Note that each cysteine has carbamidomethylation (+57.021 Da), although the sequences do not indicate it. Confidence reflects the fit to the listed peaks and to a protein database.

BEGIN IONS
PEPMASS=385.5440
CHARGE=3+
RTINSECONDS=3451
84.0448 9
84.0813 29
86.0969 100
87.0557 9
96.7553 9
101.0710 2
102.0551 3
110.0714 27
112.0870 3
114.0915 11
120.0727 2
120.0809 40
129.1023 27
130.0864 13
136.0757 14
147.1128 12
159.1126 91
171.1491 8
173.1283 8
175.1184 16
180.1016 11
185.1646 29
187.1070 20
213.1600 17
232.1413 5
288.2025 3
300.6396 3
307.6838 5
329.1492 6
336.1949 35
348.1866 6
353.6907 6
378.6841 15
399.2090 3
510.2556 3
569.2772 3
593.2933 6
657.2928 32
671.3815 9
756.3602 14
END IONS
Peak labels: 147.1128 y1, 348.1866 y4, 300.6396 y6++, 657.2928 y7, 329.1492 y7++, 756.3602 y8, 378.6841 y8++, 187.1070 b2, 129.1023 y1-H2O, 130.0864 y1-NH3, 159.1126 a2, 185.1646 int. VL-CO, 213.1600 int. VL, 84.0813 Imm-K-NH3, 86.0969 Imm-L/I, 110.0714 Imm-H
Best match: SVLVVGHDGSGK (99%)
PTMs: none
Formula: C49H83N15O17
Theoretical neutral mass: 1153.6091 Da
Matched intensity: 67%
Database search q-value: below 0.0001
Measured neutral mass: 1153.610 Da

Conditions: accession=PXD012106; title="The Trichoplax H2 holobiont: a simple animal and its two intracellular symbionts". Sample source (organism): Trichoplax sp. H2. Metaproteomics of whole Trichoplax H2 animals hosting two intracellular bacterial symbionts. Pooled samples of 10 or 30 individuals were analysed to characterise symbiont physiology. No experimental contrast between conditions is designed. The digesting enzyme was trypsin. Measured on Q Exactive (HCD).